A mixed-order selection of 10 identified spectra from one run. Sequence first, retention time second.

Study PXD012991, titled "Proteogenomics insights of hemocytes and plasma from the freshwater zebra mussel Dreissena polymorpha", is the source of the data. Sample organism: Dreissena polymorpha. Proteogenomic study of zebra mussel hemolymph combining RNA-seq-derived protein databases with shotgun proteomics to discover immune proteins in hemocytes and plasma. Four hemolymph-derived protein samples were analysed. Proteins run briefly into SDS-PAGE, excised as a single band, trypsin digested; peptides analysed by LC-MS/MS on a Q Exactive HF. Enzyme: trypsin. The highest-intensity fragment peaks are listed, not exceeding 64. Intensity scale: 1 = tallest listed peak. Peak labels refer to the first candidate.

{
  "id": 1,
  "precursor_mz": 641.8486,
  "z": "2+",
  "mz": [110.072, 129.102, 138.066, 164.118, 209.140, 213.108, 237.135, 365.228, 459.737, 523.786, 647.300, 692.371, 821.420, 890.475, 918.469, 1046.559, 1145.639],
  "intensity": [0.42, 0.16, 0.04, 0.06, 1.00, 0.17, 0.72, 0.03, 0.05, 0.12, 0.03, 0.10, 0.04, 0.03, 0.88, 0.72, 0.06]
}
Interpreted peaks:
692.371,y5
821.420,y6 +E
918.469,y7 +P
459.737,y7++
1046.559,y8 +K
523.786,y8++
1145.639,y9 +V
237.135,b2 +HV
365.228,b3 +K
209.140,a2
647.300,internal-PEEYK
110.072,imm H
Leading candidate: HVKPEEYKPR
ID confidence: almost certain, 99%
Retention time: 12.3 min

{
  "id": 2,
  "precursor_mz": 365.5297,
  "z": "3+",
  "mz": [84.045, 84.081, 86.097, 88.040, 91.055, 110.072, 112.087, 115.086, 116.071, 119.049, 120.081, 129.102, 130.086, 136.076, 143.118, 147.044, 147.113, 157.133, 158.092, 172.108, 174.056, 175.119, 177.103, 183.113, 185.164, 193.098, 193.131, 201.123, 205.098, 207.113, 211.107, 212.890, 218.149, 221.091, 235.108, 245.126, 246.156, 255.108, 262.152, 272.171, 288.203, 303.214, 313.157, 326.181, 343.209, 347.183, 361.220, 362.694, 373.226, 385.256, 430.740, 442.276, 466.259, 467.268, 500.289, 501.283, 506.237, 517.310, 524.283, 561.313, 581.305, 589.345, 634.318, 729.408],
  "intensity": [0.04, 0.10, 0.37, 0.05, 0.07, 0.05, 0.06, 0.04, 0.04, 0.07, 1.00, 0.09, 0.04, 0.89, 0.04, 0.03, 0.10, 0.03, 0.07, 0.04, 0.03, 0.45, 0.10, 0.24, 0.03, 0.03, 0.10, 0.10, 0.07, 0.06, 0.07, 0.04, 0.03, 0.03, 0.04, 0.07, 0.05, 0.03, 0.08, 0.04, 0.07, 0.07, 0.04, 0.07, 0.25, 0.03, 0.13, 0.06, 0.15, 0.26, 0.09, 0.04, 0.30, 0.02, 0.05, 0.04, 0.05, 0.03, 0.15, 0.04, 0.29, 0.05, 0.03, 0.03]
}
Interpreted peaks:
175.119,y1 +R
246.156,y2 +A
343.209,y3 +P
172.108,y3++
442.276,y4 +V
589.345,y5 +F
373.226,y6++ +R
430.740,y7++ +D
466.259,y8++ +A
235.108,b2 +YA
506.237,b4 +DR
158.092,y1-NH3
326.181,y3-NH3
207.113,a2
88.040,imm D
112.087,imm R-NH3
120.081,imm F
136.076,imm Y
Leading candidate: YADRFVPAR
ID confidence: almost certain, 99%
Retention time: 30.7 min

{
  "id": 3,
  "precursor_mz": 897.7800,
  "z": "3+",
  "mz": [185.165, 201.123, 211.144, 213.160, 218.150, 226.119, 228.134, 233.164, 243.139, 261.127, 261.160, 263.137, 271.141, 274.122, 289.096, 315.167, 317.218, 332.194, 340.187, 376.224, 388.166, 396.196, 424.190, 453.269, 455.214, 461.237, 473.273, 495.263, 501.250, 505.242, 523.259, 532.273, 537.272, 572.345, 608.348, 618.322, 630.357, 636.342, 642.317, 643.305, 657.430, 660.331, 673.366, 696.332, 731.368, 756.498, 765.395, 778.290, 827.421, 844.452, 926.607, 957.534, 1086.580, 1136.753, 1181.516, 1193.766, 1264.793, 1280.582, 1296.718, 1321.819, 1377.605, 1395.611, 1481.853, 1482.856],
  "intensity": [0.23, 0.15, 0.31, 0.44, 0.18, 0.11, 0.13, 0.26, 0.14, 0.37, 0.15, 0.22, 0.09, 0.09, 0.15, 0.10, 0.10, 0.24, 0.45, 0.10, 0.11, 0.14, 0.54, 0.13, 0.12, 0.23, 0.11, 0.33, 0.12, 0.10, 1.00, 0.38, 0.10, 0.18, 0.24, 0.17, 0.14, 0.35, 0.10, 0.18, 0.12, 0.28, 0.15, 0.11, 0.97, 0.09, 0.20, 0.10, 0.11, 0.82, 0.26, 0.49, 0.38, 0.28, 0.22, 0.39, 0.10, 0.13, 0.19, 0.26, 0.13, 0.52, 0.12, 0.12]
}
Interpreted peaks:
218.150,y2 +AK
332.194,y3 +N
461.237,y4 +E
532.273,y5 +A
660.331,y6 +Q
731.368,y7 +A
844.452,y8 +I
957.534,y9 +I
1086.580,y10 +E
1296.718,y12 +PL
505.242,b4
618.322,b5 +L
765.395,b6 +F
1181.516,b10
1280.582,b11 +V
1395.611,b12 +D
201.123,y2-NH3
315.167,y3-NH3
642.317,y6-H2O
643.305,y6-NH3
827.421,y8-NH3
226.119,b2-NH3
1377.605,b12-H2O
211.144,internal-PL
233.164,internal-LF-CO
261.160,internal-LF
271.141,internal-AQA
340.187,internal-PLE
453.269,internal-PLEI
455.214,internal-DPLE
523.259,internal-FDLF
Leading candidate: NKFDLFGDEDVDPLEIIAQAENAK
ID confidence: almost certain, 99%
Retention time: 86.6 min

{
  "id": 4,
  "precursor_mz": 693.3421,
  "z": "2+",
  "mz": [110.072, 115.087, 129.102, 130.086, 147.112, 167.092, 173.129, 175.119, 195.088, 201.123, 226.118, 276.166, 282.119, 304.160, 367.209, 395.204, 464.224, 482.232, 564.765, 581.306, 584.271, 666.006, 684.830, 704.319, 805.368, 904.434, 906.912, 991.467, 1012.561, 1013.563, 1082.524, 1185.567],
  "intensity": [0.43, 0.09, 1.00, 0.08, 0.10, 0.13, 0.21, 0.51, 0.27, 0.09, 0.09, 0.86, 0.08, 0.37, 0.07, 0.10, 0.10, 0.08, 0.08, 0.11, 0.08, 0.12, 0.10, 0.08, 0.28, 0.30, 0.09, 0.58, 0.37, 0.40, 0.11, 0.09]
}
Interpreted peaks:
175.119,y1 +R
276.166,y2 +T
704.319,y6
805.368,y7 +T
904.434,y8 +V
991.467,y9 +S
564.765,y10++ +H
201.123,b2 +TV
395.204,b4 +GH
482.232,b5 +S
581.306,b6 +V
584.271,y11-H2O++
464.224,b5-H2O
173.129,a2
367.209,a4
684.830,prec-NH3++
167.092,internal-GH-CO
195.088,internal-GH
282.119,internal-GHS
110.072,imm H
Leading candidate: TVGHSVTSPEDTR
ID confidence: highly likely, 90%
Retention time: 18.1 min

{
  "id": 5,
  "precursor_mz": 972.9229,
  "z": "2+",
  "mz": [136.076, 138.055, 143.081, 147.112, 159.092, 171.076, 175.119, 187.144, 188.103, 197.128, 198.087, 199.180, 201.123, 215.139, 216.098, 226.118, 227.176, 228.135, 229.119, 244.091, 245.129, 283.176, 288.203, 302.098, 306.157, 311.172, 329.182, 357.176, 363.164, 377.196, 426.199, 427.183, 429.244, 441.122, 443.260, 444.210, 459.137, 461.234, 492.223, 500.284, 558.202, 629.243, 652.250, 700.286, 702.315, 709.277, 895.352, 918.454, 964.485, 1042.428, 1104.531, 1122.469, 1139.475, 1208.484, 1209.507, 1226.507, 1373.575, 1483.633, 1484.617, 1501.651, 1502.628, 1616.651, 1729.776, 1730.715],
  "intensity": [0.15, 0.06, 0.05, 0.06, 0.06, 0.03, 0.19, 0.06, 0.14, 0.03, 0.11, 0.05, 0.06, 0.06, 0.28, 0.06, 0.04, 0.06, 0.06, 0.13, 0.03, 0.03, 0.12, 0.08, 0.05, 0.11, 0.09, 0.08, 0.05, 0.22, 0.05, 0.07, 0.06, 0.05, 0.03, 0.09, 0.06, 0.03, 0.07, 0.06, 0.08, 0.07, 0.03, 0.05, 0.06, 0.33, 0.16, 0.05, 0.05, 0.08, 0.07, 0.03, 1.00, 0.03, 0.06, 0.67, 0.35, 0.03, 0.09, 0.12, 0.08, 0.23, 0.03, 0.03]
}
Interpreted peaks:
175.119,y1 +R
306.157,y2 +M
377.196,y3 +A
492.223,y4 +D
652.250,y5 +C[Carbamidomethyl]
709.277,y6 +G
895.352,y7 +W
1042.428,y8 +F
1139.475,y9 +P
1226.507,y10 +S
1373.575,y11 +F
1501.651,y12 +Q
1616.651,y13 +D
216.098,b2 +NT
329.182,b3 +L
444.210,b4 +D
1208.484,y10-H2O
1483.633,y12-H2O
1484.617,y12-NH3
198.087,b2-H2O
311.172,b3-H2O
426.199,b4-H2O
427.183,b4-NH3
702.315,b6-NH3
188.103,a2
187.144,internal-TL-CO
197.128,internal-TL-H2O
201.123,internal-LD-CO
215.139,internal-TL
229.119,internal-LD
244.091,internal-DQ
245.129,internal-PF
357.176,internal-LDQ
363.164,internal-QFS
159.092,imm W
Leading candidate: NTLDQFSPFWGC[Carbamidomethyl]DAMR
ID confidence: almost certain, 99%
Retention time: 79.9 min

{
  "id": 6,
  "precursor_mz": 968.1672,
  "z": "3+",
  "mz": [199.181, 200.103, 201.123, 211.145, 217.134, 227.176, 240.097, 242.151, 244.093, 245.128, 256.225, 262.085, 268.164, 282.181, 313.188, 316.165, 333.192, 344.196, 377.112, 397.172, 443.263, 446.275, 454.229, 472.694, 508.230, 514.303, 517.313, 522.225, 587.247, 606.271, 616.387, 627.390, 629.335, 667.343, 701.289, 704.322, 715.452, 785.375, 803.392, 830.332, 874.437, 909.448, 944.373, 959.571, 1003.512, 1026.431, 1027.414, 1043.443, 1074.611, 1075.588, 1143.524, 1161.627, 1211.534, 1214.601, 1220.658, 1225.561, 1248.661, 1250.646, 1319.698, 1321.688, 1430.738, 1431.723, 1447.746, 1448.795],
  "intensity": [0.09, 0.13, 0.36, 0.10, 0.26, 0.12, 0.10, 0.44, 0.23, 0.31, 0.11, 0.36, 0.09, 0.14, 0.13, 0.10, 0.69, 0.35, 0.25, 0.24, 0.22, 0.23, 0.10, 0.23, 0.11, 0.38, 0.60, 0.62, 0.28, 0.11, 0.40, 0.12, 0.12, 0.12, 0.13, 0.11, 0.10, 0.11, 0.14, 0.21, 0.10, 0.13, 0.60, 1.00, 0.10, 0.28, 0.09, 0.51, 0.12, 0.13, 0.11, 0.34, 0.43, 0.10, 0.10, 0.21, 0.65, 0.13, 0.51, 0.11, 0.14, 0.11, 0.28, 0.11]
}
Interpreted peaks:
333.192,y2 +WK
446.275,y3 +I
517.313,y4 +A
616.387,y5 +V
715.452,y6 +V
959.571,y8 +PF
1161.627,y10 +SD
1248.661,y11 +S
1319.698,y12 +A
1447.746,y13 +Q
262.085,b2 +NM[Oxidation]
377.112,b3 +D
587.247,b5 +PL
701.289,b6 +N
830.332,b7 +E
944.373,b8 +N
1043.443,b9 +V
316.165,y2-NH3
1430.738,y13-NH3
1026.431,b9-NH3
1211.534,b11-H2O
199.181,internal-LL-CO
200.103,internal-QA
201.123,internal-SL
211.145,internal-PL
217.134,internal-PF-CO
227.176,internal-LL
242.151,internal-LQ
244.093,internal-NE
245.128,internal-PF
313.188,internal-NVV
344.196,internal-PFV
443.263,internal-PFVV
454.229,internal-PLNE
514.303,internal-PFVVA
627.390,internal-PFVVAI
667.343,internal-PLNENV
Leading candidate: NM[Oxidation]DPLNENVVSLLQASSDPFVVAIWK
ID confidence: highly likely, 90%
Retention time: 90.4 min

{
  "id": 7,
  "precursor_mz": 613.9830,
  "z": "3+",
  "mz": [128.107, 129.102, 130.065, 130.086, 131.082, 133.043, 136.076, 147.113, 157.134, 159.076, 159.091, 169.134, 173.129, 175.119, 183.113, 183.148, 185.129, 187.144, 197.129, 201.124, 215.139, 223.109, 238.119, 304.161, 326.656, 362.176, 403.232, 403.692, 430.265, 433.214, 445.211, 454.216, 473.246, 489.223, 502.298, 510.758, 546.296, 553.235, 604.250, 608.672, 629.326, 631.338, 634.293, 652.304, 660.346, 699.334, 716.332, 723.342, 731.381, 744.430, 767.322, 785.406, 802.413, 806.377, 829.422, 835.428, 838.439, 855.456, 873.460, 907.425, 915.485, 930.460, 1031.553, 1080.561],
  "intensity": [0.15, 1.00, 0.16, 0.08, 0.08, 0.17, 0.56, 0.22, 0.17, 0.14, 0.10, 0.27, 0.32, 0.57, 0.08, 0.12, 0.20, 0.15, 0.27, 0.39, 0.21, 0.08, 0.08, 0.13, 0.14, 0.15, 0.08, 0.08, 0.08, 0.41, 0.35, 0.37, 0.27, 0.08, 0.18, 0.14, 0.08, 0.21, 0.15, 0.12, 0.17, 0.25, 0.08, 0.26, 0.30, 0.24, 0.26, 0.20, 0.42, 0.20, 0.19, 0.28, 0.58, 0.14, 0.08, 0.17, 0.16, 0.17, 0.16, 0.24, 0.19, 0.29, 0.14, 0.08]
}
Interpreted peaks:
175.119,y1 +R
433.214,y4 +GSN
546.296,y5 +I
660.346,y6 +N
731.381,y7 +A
802.413,y8 +A
915.485,y9 +L
553.235,b5
652.304,b6 +V
326.656,b6++
723.342,b7 +A
362.176,b7++
634.293,b6-H2O
806.377,b8-H2O
403.692,b8-H2O++
907.425,b9-H2O
454.216,b9-H2O++
510.758,b10-H2O++
Leading candidate: HAENTVATTLAANIGSNR
ID confidence: almost certain, 99%
Retention time: 47.3 min

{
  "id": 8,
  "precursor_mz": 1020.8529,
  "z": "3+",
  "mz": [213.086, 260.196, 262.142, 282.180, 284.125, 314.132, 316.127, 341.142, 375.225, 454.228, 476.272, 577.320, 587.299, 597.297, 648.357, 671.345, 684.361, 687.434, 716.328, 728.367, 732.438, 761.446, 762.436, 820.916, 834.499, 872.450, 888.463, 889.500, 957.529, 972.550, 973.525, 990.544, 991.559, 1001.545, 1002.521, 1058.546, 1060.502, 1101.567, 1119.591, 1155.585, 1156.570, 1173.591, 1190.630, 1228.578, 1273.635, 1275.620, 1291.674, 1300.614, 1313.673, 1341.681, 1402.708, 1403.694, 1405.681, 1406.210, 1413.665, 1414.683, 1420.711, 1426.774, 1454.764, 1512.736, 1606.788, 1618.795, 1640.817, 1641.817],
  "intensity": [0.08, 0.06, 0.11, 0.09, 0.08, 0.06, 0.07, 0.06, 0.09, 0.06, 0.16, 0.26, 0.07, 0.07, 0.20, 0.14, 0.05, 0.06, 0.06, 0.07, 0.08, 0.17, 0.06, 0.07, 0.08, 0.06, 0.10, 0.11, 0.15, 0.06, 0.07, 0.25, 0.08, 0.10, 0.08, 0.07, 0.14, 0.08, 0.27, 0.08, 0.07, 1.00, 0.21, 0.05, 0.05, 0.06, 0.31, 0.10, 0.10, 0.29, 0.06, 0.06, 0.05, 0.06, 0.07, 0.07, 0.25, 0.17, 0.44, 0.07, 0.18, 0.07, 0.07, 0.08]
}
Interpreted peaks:
262.142,y2 +DK
375.225,y3 +L
476.272,y4 +T
577.320,y5 +T
648.357,y6 +A
761.446,y7 +L
889.500,y8 +Q
990.544,y9 +T
1119.591,y10 +E
1190.630,y11 +A
1291.674,y12 +T
1420.711,y13 +E
1606.788,y14 +W
684.361,b6
888.463,b8 +GF
1001.545,b9 +L
1173.591,b11 +GD
587.299,b11++
1341.681,b13 +PA
671.345,b13++
1454.764,b14 +L
820.916,b15++ +W
972.550,y9-H2O
973.525,y9-NH3
1101.567,y10-H2O
1402.708,y13-H2O
1403.694,y13-NH3
1155.585,b11-H2O
1156.570,b11-NH3
1426.774,a14
213.086,internal-DP
282.180,internal-PAL
284.125,internal-PEG
316.127,internal-WE
Leading candidate: LSTRPEGFLGDPALWETAETQLATTLDK
ID confidence: almost certain, 99%
Retention time: 84.6 min

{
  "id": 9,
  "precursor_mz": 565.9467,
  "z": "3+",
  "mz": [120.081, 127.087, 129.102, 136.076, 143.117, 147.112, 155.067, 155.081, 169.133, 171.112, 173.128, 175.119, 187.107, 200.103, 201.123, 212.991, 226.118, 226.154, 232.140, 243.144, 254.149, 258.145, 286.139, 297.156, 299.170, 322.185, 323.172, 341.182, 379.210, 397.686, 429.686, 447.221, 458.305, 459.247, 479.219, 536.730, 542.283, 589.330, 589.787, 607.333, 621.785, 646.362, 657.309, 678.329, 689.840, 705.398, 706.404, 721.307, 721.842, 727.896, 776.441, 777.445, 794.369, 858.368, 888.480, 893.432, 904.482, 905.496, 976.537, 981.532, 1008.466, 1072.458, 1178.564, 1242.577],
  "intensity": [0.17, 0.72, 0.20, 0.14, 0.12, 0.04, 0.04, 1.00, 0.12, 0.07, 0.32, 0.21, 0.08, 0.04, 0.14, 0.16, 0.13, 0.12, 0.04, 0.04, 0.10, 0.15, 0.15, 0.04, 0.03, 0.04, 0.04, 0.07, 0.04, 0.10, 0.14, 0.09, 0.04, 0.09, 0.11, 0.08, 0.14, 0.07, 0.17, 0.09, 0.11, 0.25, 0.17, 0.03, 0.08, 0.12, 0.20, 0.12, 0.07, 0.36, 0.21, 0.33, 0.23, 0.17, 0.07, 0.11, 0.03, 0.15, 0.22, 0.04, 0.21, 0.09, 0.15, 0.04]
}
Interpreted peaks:
175.119,y1 +R
322.185,y2 +F
459.247,y3 +H
721.307,y5 +DM[Oxidation]
858.368,y6 +H
429.686,y6++
479.219,y7++ +V
1072.458,y8 +D
536.730,y8++
1242.577,y10 +GI
621.785,y10++
678.329,y11++ +I
721.842,y12++ +S
155.081,b2 +GP
254.149,b3 +V
341.182,b4 +S
542.283,y4-CH4SO
657.309,y5-CH4SO
794.369,y6-CH4SO
397.686,y6-CH4SO++
893.432,y7-CH4SO
447.221,y7-CH4SO++
1008.466,y8-CH4SO
1178.564,y10-CH4SO
589.787,y10-CH4SO++
689.840,y12-CH4SO++
323.172,b4-H2O
127.087,a2
226.154,a3
258.145,internal-SIG
286.139,internal-GID
120.081,imm F
Leading candidate: GPVSIGIDVHDM[Oxidation]HFR
ID confidence: almost certain, 99%
Retention time: 47.9 min

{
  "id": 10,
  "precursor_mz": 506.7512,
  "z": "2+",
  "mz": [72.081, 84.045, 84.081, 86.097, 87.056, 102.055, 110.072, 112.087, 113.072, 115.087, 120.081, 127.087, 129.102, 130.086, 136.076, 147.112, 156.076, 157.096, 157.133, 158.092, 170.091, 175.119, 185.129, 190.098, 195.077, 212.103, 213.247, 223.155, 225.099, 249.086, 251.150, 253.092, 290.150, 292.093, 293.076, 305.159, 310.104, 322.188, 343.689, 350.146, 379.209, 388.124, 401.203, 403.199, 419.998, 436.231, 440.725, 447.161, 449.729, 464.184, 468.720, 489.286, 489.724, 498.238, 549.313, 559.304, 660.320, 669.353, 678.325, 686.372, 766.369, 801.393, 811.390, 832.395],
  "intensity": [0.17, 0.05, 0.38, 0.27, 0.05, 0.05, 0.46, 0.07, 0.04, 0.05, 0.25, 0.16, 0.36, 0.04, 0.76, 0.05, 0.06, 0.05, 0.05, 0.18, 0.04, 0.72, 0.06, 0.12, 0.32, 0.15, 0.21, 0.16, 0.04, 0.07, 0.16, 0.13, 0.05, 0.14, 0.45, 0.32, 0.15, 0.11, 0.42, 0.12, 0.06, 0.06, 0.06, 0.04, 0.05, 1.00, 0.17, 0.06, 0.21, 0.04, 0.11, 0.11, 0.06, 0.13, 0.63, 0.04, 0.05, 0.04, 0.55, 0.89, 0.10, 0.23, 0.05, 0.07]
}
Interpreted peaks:
175.119,y1 +R
322.188,y2 +F
379.209,y3 +G
436.231,y4 +G
549.313,y5 +I
686.372,y6 +H
343.689,y6++
801.393,y7 +D
401.203,y7++
449.729,y8++ +P
212.103,b2 +NP
464.184,b4 +DH
158.092,y1-NH3
305.159,y2-NH3
440.725,y8-H2O++
195.077,b2-NH3
310.104,b3-NH3
447.161,b4-NH3
87.056,a1
498.238,prec-NH3++
223.155,internal-HI-CO
225.099,internal-DH-CO
251.150,internal-HI
253.092,internal-DH
350.146,internal-PDH
86.097,imm L/I
110.072,imm H
112.087,imm R-NH3
120.081,imm F
Leading candidate: NPDHIGGFR
ID confidence: almost certain, 99%
Retention time: 26.6 min